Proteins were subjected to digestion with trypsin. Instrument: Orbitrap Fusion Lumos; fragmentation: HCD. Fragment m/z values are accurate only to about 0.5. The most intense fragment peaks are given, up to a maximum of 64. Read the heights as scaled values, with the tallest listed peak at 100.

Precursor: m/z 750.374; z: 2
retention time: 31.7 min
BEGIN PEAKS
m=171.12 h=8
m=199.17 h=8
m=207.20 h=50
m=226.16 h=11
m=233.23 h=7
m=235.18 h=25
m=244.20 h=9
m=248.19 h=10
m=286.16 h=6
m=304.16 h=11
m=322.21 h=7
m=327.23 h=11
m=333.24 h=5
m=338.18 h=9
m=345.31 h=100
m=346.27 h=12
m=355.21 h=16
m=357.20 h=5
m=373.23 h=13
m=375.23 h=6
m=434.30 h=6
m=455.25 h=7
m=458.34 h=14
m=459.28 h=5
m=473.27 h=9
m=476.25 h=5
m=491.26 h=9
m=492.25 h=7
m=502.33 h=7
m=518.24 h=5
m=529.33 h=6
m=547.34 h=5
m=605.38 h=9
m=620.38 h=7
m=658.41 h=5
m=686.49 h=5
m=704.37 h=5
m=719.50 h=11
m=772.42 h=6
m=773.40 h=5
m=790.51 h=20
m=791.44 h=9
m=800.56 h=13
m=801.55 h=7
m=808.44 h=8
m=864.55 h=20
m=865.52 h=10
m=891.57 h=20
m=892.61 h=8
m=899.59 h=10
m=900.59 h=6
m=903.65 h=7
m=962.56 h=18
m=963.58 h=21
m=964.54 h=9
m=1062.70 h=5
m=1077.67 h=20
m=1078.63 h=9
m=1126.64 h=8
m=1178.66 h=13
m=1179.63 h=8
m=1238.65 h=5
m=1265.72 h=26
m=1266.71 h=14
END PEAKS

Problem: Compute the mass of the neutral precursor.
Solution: Mass (neutral) 1498.733 Da, computed as (m/z − 1.00728) × 2.

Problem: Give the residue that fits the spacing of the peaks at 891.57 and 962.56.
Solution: Between the peaks lies a gap of 70.99, matching alanine (A), for which the residue mass is 71.04.

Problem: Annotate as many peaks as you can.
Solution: 248.19 [y2 +TK]; 345.31 [y3 +P]; 458.34 [y4 +I]; 605.38 [y5 +F]; 719.50 [y6 +N]; 790.51 [y7 +A]; 891.57 [y8 +T]; 962.56 [y9 +A]; 1077.67 [y10 +D]; 1178.66 [y11 +T]; 1265.72 [y12 +S]; 235.18 [b2 +AY]; 322.21 [b3 +S]; 327.23 [y3-18]; 772.42 [y7-18]; 304.16 [b3-18]; 207.20 [a2]; 459.28 [y4 M+1]; 791.44 [y7 M+1]; 892.61 [y8 M+1]; 1078.63 [y10 M+1]; 1179.63 [y11 M+1]; 1266.71 [y12 M+1]

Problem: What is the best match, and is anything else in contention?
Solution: AYSTDATANFIPTK [high]